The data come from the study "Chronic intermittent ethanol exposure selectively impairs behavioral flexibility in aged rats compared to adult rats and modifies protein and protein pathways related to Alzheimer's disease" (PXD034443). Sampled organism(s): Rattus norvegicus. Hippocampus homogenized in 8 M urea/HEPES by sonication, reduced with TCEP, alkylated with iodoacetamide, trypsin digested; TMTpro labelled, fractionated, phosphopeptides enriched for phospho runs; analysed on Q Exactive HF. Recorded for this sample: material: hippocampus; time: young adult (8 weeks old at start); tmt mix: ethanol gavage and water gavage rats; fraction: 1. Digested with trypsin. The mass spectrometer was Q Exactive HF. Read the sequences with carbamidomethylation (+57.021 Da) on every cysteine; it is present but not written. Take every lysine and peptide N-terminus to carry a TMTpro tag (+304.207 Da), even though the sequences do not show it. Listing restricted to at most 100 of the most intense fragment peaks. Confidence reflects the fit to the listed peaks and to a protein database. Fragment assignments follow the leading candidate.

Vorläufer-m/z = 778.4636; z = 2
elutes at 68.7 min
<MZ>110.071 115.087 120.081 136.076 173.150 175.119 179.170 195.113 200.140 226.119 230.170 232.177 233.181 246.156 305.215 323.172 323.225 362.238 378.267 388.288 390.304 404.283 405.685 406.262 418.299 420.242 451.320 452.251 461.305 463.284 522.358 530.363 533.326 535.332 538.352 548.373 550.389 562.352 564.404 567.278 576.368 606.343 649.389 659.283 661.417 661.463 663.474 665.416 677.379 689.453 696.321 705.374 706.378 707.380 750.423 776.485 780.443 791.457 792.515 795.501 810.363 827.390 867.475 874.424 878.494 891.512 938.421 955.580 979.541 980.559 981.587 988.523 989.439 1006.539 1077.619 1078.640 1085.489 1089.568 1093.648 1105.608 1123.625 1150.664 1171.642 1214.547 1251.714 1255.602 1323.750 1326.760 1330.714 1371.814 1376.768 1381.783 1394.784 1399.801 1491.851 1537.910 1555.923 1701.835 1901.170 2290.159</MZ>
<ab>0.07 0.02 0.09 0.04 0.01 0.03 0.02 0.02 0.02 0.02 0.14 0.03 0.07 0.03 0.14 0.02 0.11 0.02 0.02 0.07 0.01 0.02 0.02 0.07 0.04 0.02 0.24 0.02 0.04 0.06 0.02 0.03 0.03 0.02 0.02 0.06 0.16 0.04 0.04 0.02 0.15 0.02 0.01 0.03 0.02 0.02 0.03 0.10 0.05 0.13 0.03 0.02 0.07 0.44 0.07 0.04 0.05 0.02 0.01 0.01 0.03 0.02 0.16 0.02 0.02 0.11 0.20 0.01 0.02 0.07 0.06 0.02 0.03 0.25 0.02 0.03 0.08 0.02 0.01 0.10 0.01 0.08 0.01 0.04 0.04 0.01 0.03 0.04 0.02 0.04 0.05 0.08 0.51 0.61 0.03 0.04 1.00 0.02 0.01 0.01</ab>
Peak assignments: 305.215 [whole tag], 378.267 [a1], 406.262 [b1], 451.320 [y1], 463.284 [b2], 548.373 [a3], 550.389 [y2], 576.368 [b3], 665.416 [y3], 689.453 [b4], 776.485 [b5], 780.443 [y4], 867.475 [y5], 891.512 [b6], 980.559 [y6], 988.523 [b7-H2O], 1006.539 [b7], 1077.619 [a8], 1093.648 [y7], 1105.608 [b8], 1150.664 [y8], 1555.923 [parent]
Putative IDs:
1. TGLISDDVK	firm
Mods: only the fixed ones
Molecular formula: C56[13C]14H120N12[15N]4O22
Calculated mass: 1554.9114 Da
Matched intensity: 42%
Cleavages seen: 8 of 8
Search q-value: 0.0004
Source protein: HECT and RLD domain containing E3 ubiquitin protein ligase family member 1 (Herc1, A0A0G2JTT6)
Position in protein: 2440-2448
Measured neutral mass: 1554.913 Da